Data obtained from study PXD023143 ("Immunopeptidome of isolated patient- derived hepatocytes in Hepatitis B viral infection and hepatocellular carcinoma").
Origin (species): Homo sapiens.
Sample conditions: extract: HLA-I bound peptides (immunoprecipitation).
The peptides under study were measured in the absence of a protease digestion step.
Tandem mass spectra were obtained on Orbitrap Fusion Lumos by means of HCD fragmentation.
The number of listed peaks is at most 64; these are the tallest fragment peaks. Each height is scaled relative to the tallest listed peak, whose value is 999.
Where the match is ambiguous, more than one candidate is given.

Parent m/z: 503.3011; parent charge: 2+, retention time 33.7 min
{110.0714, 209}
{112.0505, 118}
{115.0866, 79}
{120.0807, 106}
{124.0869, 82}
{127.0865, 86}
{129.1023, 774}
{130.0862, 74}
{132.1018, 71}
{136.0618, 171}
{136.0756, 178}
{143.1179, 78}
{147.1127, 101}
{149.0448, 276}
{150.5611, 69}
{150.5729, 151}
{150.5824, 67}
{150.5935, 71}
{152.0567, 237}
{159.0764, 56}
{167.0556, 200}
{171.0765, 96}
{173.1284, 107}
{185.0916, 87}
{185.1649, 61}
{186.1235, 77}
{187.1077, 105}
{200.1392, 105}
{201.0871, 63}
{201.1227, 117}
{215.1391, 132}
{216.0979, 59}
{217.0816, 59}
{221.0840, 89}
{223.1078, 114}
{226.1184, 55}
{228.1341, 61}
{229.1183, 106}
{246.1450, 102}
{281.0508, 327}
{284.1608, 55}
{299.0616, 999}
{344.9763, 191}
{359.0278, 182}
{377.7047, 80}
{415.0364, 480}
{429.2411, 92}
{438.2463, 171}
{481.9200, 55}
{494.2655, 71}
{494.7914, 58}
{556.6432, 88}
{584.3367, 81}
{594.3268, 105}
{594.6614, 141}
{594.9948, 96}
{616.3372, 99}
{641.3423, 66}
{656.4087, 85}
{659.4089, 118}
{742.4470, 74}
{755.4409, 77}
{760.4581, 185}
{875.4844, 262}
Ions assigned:
132.1018: y1 +L
246.1450: y2 +N
659.4089: b6
760.4581: b7 +T
228.1341: y2-H2O
229.1183: y2-NH3
742.4470: b7-H2O
429.2411: b8-NH3++
494.7914: precursor-NH3++
Sequence: KSKTTITNL (prob. 90%)
PTMs: none; Formula: C43H80N12O15; Theoretical neutral mass: 1004.5866 Da; Bond coverage: 3 of 8; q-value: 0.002; Source protein: Kinesin-like protein KIF16B (KIF16B, Q96L93); Residues: 30-38; Taxon: Homo sapiens; Residues the ladder does not order: K1-I6